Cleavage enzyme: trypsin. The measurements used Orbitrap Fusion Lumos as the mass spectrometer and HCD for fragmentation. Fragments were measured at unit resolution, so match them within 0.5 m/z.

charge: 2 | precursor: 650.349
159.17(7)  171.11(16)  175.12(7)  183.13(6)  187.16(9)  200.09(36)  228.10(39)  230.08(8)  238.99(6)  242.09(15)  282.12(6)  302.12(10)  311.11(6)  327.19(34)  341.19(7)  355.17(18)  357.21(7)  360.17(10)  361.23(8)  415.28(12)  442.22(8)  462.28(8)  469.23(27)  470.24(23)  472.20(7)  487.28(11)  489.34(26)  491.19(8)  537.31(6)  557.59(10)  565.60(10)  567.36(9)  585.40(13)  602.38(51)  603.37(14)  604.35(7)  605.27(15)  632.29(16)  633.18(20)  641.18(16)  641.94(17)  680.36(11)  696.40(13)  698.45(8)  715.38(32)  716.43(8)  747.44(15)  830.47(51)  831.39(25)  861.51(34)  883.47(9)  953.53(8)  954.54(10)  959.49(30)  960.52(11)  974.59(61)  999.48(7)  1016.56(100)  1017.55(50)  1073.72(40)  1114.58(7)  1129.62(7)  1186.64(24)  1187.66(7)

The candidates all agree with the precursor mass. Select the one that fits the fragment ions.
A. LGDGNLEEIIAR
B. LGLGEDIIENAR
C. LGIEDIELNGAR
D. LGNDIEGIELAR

Result: B, LGLGEDIIENAR.

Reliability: 0.99
Fragment ions:
175.12	y1 +R
360.17	y3 +NA
489.34	y4 +E
602.38	y5 +I
715.38	y6 +I
830.47	y7 +D
959.49	y8 +E
1016.56	y9 +G
1129.62	y10 +L
565.60	y10²⁺
1186.64	y11 +G
171.11	b2 +LG
341.19	b4 +LG
698.45	b7 +EDI
228.10	y2-H2O
472.20	y4-NH3
999.48	y9-NH3
567.36	b6-H2O
680.36	b7-H2O
442.22	a5
641.18	precursor-H2O²⁺
603.37	y5 iso1
716.43	y6 iso1
831.39	y7 iso1
960.52	y8 iso1
1017.55	y9 iso1
1187.66	y11 iso1